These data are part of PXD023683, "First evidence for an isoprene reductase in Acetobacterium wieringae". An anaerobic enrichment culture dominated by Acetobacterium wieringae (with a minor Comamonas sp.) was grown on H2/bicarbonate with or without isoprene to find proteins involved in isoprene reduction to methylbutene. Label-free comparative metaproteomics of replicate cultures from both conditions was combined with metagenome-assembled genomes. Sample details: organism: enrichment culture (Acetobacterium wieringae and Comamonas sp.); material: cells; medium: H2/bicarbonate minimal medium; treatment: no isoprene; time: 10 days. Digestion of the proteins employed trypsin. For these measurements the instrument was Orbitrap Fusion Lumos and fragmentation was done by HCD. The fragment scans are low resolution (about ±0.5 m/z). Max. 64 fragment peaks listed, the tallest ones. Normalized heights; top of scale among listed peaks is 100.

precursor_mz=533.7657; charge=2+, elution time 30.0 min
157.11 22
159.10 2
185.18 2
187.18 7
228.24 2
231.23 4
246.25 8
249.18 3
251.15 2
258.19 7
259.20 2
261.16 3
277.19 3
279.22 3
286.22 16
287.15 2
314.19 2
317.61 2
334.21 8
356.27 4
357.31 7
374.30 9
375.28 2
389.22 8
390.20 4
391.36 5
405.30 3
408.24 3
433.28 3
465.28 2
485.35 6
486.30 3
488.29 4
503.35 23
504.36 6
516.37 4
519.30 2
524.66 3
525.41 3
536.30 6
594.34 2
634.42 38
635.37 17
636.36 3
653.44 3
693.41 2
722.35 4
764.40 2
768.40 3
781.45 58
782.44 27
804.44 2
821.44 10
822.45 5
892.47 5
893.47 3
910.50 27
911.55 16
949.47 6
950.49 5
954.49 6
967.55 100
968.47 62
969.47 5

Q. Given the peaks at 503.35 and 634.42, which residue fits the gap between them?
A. Spacing 131.07 -> methionine (M), residue mass 131.04.

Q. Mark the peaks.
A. 246.25 is y2, 374.30 is y3, 503.35 is y4, 634.42 is y5, 781.45 is y6, 910.50 is y7, 967.55 is y8, 157.11 is b2, 286.22 is b3, 433.28 is b4, 693.41 is b6, 821.44 is b7, 228.24 is y2-18, 356.27 is y3-18, 357.31 is y3-17, 485.35 is y4-18, 764.40 is y6-17, 949.47 is y8-18, 804.44 is b7-17, 258.19 is a3, 405.30 is a4, 536.30 is a5, 375.28 is y3 M+1, 504.36 is y4 M+1, 635.37 is y5 M+1, 782.44 is y6 M+1, 822.45 is b7 M+1, 911.55 is y7 M+1, 968.47 is y8 M+1

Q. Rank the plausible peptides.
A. VGEFMEQVK
Probability correct: 99%
Not ruled out: none close

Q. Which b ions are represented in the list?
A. b2, b3, b4, b6 and b7.

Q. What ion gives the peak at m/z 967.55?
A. m/z 967.55 is assigned as y8, that is, the last 8 residues (GEFMEQVK), charge 1+.